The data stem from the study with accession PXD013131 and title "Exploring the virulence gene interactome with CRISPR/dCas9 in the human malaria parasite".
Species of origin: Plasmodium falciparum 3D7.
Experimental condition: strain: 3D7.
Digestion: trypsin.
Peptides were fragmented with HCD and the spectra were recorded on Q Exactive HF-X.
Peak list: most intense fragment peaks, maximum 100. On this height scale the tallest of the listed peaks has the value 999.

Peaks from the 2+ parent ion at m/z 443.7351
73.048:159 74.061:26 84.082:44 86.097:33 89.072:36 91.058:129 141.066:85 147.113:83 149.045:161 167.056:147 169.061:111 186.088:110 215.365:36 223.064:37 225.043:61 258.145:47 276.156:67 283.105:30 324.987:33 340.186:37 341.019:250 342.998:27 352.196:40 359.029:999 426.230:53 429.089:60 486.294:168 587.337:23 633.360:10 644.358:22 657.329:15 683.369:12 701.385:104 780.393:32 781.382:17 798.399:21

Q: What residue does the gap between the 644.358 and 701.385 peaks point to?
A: Gap: 57.027 | Match: glycine (G) | Residue mass: 57.021

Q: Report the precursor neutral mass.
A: 885.456 Da, the result of (m/z minus 1.00728) times 2.

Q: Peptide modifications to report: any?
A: No modifications to list.

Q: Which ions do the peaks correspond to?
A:
- 147.113: y(1) +K
- 276.156: y(2) +E
- 486.294: y(4) +PI
- 587.337: y(5) +T
- 644.358: y(6) +G
- 701.385: y(7) +G
- 186.088: b(2) +AN
- 258.145: y(2)-H2O
- 683.369: y(7)-H2O
- 798.399: y(8)-NH3
- 169.061: b(2)-NH3
- 283.105: b(4)-NH3
- 340.186: internal PIE
- 74.061: T immonium
- 84.082: K-NH3 immonium
- 86.097: L/I immonium

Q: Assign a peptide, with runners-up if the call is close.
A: {"ANGGTPIEK": "99%"}